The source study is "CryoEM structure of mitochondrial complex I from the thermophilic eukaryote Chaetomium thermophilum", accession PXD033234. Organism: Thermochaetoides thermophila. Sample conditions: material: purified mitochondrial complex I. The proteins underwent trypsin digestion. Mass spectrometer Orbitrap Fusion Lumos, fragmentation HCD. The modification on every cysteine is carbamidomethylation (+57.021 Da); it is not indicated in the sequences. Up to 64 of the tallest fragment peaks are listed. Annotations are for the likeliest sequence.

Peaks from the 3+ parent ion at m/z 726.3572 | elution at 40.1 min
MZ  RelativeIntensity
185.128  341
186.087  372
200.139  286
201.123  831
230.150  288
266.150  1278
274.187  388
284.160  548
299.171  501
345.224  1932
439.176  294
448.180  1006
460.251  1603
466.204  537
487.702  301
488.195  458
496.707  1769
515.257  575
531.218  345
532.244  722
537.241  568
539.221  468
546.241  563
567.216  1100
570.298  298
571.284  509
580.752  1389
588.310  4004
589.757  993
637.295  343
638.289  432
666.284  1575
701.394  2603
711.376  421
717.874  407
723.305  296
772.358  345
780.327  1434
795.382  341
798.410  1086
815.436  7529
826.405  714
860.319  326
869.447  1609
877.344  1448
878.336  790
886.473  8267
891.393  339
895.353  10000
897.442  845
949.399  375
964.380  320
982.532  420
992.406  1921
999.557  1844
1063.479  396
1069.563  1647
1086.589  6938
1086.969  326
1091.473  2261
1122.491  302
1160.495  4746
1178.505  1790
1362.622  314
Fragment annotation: y_2 +VR at 274.19 | y_3 +A at 345.22 | y_4 +D at 460.25 | y_5 +Q at 588.31 | y_6 +L at 701.39 | y_7 +N at 815.44 | y_8 +A at 886.47 | y_9 +I at 999.56 | y_10 +S at 1086.59 | b_6 at 567.22 | b_7 +V at 666.28 | b_8 +N at 780.33 | b_9 +D at 895.35 | b_9 2+ at 448.18 | b_10 +P at 992.41 | b_10 2+ at 496.71 | b_11 +V at 1091.47 | b_11 2+ at 546.24 | b_12 +S at 1178.51 | b_12 2+ at 589.76 | b_14 +IA at 1362.62 | b_16 2+ +NL at 795.38 | y_5-H2O at 570.30 | y_5-NH3 at 571.28 | y_7-NH3 at 798.41 | y_8-NH3 at 869.45 | y_9-NH3 at 982.53 | y_10-NH3 at 1069.56 | b_9-H2O at 877.34 | b_9-H2O 2+ at 439.18 | b_10-H2O 2+ at 487.70 | b_10-NH3 2+ at 488.20 | b_11-H2O 2+ at 537.24 | b_12-H2O at 1160.50 | b_12-H2O 2+ at 580.75 | b_13-H2O 2+ at 637.30 | a_6 at 539.22 | a_7 at 638.29 | a_11 at 1063.48 | internal IA at 185.13 | internal AN at 186.09 | internal SI at 201.12 | internal PVS-H2O at 266.15 | internal PVS at 284.16 | internal IAN at 299.17 | internal HVND at 466.20
Best hit: DGGEAHVNDPVSIANLQDAVR (confidence 99%)
Molecular formula: C90H145N29O34
Theoretical neutral mass: 2176.0509 Da
Mass error: -0.5 ppm
Species: Chaetomium thermophilum
Order not shown by the fragments: D1-H6, V20-R21